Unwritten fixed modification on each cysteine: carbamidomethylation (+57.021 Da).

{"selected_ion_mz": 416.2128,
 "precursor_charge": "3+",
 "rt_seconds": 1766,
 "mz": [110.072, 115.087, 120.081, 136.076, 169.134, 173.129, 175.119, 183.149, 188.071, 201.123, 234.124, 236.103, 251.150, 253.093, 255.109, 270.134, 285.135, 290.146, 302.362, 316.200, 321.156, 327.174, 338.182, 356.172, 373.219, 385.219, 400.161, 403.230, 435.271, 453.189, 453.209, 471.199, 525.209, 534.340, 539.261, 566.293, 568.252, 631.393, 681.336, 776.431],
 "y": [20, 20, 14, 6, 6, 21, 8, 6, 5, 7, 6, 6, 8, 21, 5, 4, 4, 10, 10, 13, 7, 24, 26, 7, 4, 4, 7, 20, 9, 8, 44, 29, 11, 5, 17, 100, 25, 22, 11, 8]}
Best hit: AFHDPLLDRY
Probability: 0.99
Modifications: none
Theoretical neutral mass: 1245.6142 Da
Error: +1.9 ppm
Matched intensity: 59%
Bonds covered: 6 of 9
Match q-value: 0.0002
Specificity: one end was not made by the enzyme
Identified fragments:
* 338.182 = y2
* 453.209 = y3
* 566.293 = y4
* 776.431 = y6
* 356.172 = b3
* 471.199 = b4
* 236.103 = b4^2
* 568.252 = b5
* 681.336 = b6
* 321.156 = y2-17
* 453.189 = b4-18
* 253.093 = internal HD
* 285.135 = internal FH
* 385.219 = internal LDR
* 400.161 = internal FHD
* 110.072 = imm H
* 120.081 = imm F
* 136.076 = imm Y

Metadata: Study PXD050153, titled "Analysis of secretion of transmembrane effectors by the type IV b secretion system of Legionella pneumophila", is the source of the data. Species: Legionella pneumophila. The sample was digested using trypsin. Fragmentation by HCD; spectra measured on Q Exactive.